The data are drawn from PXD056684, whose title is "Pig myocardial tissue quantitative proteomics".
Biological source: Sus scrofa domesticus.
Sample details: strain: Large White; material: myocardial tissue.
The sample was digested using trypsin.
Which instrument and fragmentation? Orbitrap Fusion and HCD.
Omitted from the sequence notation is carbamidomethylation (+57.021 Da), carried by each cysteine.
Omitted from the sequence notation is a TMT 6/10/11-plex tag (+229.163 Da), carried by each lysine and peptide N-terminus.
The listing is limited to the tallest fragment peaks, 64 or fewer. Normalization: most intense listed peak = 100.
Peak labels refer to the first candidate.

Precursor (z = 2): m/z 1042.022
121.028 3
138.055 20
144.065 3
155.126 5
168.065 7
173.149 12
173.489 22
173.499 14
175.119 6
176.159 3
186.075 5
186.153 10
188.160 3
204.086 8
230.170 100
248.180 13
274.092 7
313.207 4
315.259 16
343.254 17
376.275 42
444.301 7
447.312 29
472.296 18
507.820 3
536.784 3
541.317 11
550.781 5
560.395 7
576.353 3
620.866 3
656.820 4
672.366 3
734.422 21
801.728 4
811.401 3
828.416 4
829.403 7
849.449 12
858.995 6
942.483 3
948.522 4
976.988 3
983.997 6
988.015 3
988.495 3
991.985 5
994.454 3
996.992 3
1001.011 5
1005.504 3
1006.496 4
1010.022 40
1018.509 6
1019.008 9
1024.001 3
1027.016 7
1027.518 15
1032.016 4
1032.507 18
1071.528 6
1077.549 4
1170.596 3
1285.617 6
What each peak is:
  230.170 whole tag
  376.275 y1
  447.312 y2
  576.353 y3
  734.422 y5
  829.403 b6-CH4SO
  849.449 y6
  942.483 b7-CH4SO
  948.522 y7
  1006.496 b7
  1010.022 parent-CH4SO++
  1071.528 b8-CH4SO
  1077.549 y8
  1170.596 b9-CH4SO
  1285.617 b10-CH4SO
Possible peptides:
  M(+15.99)SGGWELEVN(+0.98)GTEAK - 99%
Mods: oxidation on M1 and deamidation on N10 | Intensity explained: 44% | Bonds covered: 7 of 14 | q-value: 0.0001 | Residues whose order the peaks leave open: M1-L7, G11-T12